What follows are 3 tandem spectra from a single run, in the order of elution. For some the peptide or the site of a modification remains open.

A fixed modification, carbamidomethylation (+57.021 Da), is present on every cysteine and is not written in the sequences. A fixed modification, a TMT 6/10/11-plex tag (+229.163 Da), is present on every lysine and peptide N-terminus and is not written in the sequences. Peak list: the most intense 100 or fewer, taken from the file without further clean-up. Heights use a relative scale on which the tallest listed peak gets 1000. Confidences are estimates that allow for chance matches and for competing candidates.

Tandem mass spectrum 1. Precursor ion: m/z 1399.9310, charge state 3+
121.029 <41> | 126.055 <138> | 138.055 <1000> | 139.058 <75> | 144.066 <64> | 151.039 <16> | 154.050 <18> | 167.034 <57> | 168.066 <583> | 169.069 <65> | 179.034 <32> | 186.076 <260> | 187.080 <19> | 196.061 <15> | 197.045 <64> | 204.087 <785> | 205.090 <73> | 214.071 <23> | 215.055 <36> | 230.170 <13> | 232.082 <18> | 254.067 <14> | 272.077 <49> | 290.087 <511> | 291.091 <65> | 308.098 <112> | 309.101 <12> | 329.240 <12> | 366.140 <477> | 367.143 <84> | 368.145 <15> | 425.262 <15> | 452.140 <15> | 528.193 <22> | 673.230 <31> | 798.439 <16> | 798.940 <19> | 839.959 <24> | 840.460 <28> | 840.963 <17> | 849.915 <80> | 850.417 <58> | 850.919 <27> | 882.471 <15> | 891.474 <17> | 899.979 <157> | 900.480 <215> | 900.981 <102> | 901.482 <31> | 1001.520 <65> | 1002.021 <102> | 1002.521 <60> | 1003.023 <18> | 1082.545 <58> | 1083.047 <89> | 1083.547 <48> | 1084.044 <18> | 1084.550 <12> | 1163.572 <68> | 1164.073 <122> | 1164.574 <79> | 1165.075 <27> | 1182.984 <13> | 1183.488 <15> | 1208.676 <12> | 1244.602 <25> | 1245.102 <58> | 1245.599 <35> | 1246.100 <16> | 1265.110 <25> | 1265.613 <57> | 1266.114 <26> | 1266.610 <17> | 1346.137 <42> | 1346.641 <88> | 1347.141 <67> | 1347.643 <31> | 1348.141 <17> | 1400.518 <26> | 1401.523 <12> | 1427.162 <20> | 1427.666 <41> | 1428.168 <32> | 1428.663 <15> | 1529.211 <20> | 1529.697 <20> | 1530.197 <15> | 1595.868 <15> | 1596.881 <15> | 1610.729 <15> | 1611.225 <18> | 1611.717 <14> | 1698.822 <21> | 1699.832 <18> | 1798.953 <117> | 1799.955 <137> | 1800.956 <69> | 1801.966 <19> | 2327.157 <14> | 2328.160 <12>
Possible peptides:
#1 VVN[+2601.8945]STTGPGEHLR, probable, 90%
PTMs: an N-glycan of composition HexNAc5Hex6NeuGc2 on N3
Calculated mass: 4196.7575 Da
Cleavages seen: 2 of 12
Neutral mass: 4196.771 Da
Interpreted peaks:
  138.06 HexNAc fragment
  139.06 HexNAc fragment+i
  144.07 HexNAc fragment
  168.07 HexNAc-2H2O
  169.07 HexNAc-2H2O+i
  186.08 HexNAc-H2O
  187.08 HexNAc-H2O+i
  204.09 HexNAc
  205.09 HexNAc+i
  230.17 cleaved tag
  290.09 NeuGc-H2O
  291.09 NeuGc-H2O+i
  308.10 NeuGc
  309.10 NeuGc+i
  329.24 b1
  366.14 HexHexNAc
  367.14 HexHexNAc+i
  368.15 HexHexNAc+2i
  425.26 y3
  528.19 Hex2HexNAc
  798.44 Y0^2
  798.94 Y0^2+i
  899.98 Y1^2
  900.48 Y1^2+i
  900.98 Y1^2+2i
  901.48 Y1^2+3i
  1001.52 Y2^2
  1002.02 Y2^2+i
  1002.52 Y2^2+2i
  1003.02 Y2^2+3i
  1082.55 Y3^2
  1083.05 Y3^2+i
  1083.55 Y3^2+2i
  1084.04 Y3^2+3i
  1163.57 Y4^2
  1164.07 Y4^2+i
  1164.57 Y4^2+2i
  1165.08 Y4^2+3i
  1244.60 Y5^2
  1245.10 Y5^2+i
  1245.60 Y5^2+2i
  1246.10 Y5^2+3i
  1595.87 Y0
  1596.88 Y0+i
  1798.95 Y1
  1799.96 Y1+i
  1800.96 Y1+2i
  1801.97 Y1+3i

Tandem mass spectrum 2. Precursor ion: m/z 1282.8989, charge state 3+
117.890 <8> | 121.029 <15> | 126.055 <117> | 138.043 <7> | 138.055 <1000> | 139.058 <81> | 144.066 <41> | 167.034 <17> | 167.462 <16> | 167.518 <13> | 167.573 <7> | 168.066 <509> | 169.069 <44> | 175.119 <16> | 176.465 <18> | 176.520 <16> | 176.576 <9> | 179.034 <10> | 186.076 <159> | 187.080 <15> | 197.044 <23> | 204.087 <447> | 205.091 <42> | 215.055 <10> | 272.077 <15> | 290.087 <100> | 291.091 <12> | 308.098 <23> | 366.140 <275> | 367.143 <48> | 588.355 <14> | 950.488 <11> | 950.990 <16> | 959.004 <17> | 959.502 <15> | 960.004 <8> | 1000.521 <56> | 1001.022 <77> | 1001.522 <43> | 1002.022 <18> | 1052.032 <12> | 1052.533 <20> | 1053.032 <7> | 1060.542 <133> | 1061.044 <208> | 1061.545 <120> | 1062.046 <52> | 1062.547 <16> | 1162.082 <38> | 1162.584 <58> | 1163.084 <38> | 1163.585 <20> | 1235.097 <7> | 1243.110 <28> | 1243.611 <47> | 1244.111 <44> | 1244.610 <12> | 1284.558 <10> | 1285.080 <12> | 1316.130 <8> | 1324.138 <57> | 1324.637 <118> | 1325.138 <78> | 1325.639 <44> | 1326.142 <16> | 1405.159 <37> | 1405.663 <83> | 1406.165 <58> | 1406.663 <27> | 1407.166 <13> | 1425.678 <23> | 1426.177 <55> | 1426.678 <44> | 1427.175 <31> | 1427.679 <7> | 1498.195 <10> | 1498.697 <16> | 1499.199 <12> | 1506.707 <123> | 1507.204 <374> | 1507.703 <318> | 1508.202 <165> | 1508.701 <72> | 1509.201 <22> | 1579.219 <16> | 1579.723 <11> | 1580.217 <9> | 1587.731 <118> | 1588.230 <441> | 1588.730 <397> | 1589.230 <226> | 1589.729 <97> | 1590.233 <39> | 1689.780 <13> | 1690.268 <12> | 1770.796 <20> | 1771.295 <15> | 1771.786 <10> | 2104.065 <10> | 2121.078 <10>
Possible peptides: unassigned
Neutral mass: 3845.675 Da

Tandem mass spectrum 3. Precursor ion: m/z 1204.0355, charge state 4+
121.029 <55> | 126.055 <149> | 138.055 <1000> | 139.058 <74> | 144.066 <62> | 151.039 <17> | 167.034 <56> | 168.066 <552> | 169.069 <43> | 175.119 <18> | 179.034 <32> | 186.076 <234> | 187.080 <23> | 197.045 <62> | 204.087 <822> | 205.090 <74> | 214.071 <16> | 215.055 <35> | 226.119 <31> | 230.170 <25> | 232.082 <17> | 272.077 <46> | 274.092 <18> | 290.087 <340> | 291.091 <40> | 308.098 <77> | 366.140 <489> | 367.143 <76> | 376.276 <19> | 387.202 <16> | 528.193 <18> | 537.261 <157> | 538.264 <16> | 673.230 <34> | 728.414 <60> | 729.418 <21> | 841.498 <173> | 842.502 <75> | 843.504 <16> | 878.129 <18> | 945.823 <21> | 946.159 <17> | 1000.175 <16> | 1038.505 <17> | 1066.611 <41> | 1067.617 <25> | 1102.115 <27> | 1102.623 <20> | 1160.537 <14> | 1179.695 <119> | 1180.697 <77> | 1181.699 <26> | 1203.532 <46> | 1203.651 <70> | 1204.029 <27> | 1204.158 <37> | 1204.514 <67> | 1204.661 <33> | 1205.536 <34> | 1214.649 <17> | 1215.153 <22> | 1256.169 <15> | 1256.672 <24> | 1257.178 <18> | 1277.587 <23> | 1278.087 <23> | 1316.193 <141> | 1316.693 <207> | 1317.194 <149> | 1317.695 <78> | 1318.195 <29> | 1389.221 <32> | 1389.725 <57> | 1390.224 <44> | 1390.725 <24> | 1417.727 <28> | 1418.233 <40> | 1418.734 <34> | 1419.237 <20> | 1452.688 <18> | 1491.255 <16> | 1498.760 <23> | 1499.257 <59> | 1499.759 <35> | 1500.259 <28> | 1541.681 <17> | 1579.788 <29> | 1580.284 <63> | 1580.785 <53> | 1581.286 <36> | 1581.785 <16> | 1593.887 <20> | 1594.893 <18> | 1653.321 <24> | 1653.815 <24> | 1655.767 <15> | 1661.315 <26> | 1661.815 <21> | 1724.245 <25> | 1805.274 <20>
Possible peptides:
#1 LQEGALPQLPPGYPPHSGAN[+2382.8202]R at M+2, probable, 90%
PTMs: an N-glycan of composition HexNAc4Hex5Fuc1NeuGc2 on N20
Calculated mass: 4810.1064 Da
Cleavages seen: 6 of 20
Neutral mass: 4812.113 Da (M+2 peak)
Interpreted peaks:
  138.06 HexNAc fragment
  139.06 HexNAc fragment+i
  144.07 HexNAc fragment
  168.07 HexNAc-2H2O
  169.07 HexNAc-2H2O+i
  175.12 y1
  186.08 HexNAc-H2O
  187.08 HexNAc-H2O+i
  204.09 HexNAc
  205.09 HexNAc+i
  226.12 int(PQ)
  230.17 cleaved tag
  290.09 NeuGc-H2O
  291.09 NeuGc-H2O+i
  308.10 NeuGc
  366.14 HexHexNAc
  367.14 HexHexNAc+i
  528.19 Hex2HexNAc
  728.41 b5
  729.42 b5+i
  841.50 b6
  842.50 b6+i
  843.50 b6+2i
  1066.61 b8
  1067.62 b8+i
  1179.70 b9
  1180.70 b9+i
  1181.70 b9+2i
  1203.53 precursor^4
  1214.65 Y0^2
  1215.15 Y0^2+i
  1316.19 Y1^2
  1316.69 Y1^2+i
  1317.19 Y1^2+2i
  1317.70 Y1^2+3i
  1389.22 Y1+Fuc^2
  1389.73 Y1+Fuc^2+i
  1390.22 Y1+Fuc^2+2i
  1390.73 Y1+Fuc^2+3i
  1417.73 Y2^2
  1418.23 Y2^2+i
  1418.73 Y2^2+2i
  1419.24 Y2^2+3i
  1498.76 Y3^2
  1499.26 Y3^2+i
  1499.76 Y3^2+2i
  1500.26 Y3^2+3i
  1579.79 Y4^2
  1580.28 Y4^2+i
  1580.79 Y4^2+2i
  1581.29 Y4^2+3i
  1593.89 b13
  1594.89 b13+i

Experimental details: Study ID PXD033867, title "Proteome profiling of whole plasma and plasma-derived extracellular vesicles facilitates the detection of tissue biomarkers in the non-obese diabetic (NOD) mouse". organism=Mus musculus. Conditions of this sample: strain: NOD; fraction: HiRIEF fraction 02. The protease here was trypsin. Mass spectrometer: Q Exactive HF. Fragmentation method: HCD.